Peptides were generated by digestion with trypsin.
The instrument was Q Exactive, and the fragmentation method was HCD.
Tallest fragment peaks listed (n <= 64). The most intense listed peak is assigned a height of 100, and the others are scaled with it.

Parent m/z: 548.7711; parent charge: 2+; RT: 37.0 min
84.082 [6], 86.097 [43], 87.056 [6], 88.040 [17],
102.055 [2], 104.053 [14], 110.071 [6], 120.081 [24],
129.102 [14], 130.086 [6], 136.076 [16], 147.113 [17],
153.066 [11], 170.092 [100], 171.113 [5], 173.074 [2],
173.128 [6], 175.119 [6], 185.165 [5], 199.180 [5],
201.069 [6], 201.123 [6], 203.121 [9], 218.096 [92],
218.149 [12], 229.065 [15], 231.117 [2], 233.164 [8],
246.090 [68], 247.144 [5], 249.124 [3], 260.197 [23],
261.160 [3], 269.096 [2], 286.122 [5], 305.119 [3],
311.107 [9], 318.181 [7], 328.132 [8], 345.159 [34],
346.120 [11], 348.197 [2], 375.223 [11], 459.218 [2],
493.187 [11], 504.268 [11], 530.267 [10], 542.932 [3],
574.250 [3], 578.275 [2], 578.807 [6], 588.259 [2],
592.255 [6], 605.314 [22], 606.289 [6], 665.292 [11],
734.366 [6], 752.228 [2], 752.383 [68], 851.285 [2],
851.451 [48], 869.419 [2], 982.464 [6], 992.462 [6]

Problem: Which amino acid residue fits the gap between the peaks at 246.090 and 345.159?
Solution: They sit 99.069 apart, and that matches valine (V) (residue mass 99.068).

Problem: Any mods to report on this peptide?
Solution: No reportable modification.

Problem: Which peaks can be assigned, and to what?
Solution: a2 = 218.096, y6 = 752.383, b2 = 246.090, y7 = 851.451, imm(L/I) = 86.097, b3 = 345.159, imm(F) = 120.081, y2 = 260.197, y5 = 605.314, imm(D) = 88.040, y1 = 147.113, b2-NH3 = 229.065, y1-H2O = 129.102, imm(M) = 104.053, y3 = 375.223, y4 = 504.268, internal-MV-CO = 203.121, b3-NH3 = 328.132, y1-NH3 = 130.086, y6-H2O = 734.366, imm(K-NH3) = 84.082, a1 = 87.056, internal-VF = 247.144, internal-FT = 249.124, imm(E) = 102.055, internal-MV = 231.117

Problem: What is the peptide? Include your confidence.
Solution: {"NMVFTEDLK": "99%"}

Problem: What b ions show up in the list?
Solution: b2 and b3.

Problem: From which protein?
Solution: Pentatricopeptide repeat-containing protein (PSYICH_LOCUS3143, A0A9P0CMI8), residues 85 to 93.

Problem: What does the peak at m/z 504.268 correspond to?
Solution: Peak m/z 504.268 -> y4: the last 4 residues (EDLK), charge 1+.